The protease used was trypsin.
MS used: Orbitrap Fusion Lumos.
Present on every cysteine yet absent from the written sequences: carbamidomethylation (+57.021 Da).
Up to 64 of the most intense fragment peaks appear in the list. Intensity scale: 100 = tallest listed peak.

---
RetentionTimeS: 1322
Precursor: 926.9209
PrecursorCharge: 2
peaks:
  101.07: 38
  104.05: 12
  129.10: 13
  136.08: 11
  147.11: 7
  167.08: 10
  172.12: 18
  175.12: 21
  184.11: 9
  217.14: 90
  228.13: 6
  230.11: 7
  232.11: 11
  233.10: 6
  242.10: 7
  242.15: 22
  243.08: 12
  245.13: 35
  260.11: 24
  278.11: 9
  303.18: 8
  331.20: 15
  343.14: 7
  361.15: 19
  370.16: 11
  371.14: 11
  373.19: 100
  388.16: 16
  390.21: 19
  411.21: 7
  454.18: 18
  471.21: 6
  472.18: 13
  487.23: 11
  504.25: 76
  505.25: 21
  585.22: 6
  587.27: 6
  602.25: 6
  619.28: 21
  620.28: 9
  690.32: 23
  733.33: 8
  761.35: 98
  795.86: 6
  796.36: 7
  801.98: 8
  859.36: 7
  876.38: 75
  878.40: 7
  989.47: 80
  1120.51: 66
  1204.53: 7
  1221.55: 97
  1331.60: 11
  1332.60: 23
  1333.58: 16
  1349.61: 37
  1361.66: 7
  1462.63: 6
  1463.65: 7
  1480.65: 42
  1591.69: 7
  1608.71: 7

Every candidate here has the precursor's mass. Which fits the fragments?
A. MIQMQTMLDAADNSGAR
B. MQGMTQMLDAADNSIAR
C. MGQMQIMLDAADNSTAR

A: MIQMQTMLDAADNSGAR. Matching b and y ions: 16 for A, 2 for B and 1 for C.

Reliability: near certain
Assigned peaks:
Q immonium	101.07
M immonium	104.05
y1	175.12
a2	217.14
int QT	230.11
int QM-28	232.11
int TM	233.10
int IQ	242.15
b2	245.13
int QM	260.11
y3	303.18
int MQT-18	343.14
int MQT	361.15
b3	373.19
int QMQ	388.16
y4	390.21
y5-17	487.23
y5	504.25
y6-17	602.25
y6	619.28
y7	690.32
b6	733.33
y8	761.35
y15-18^2	795.86
y15-18^2+i	796.36
y9-17	859.36
y9	876.38
y10	989.47
y11	1120.51
y12-17	1204.53
y12	1221.55
y14-18	1462.63
y14-18+i	1463.65
y14	1480.65
y15-17	1591.69
y15	1608.71